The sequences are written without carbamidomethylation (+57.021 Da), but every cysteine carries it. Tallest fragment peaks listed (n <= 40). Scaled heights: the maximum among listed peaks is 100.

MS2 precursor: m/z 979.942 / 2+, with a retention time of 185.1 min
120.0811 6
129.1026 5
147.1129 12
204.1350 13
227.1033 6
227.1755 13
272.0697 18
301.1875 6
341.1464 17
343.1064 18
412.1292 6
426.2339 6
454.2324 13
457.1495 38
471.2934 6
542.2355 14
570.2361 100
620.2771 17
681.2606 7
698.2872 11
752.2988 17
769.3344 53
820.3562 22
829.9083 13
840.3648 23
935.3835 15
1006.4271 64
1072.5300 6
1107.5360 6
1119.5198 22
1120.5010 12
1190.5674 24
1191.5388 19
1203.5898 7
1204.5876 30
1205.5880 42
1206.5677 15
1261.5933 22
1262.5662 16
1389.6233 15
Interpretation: [-17.0265]-QCANLQAAIADAEQRGEM, probability 0.99
Modified residues: cyclisation to pyroglutamate on the N-terminus
Elemental formula: C78H127N25O30S2
Intensity explained: 64%
Bond coverage: 11 of 17
Measured neutral mass: 1957.869 Da
Explained peaks:
272.0697: b(2)
343.1064: b(3)
457.1495: b(4)
542.2355: a(5)
570.2361: b(5)
620.2771: y(5)
681.2606: b(6)-NH3
698.2872: b(6)
752.2988: b(7)-NH3
769.3344: b(7)
820.3562: y(7)
840.3648: b(8)
935.3835: y(8)
1006.4271: y(9)
1119.5198: y(10)
1190.5674: y(11)
1261.5933: y(12)
1389.6233: y(13)

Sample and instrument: Material from Homo sapiens was analysed. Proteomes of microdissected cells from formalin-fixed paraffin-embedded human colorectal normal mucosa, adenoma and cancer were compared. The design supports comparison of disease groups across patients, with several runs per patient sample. Sample conditions: material: colorectal tissue, microdissected cells (FFPE); clinical group: adenoma. Fragmentation by HCD.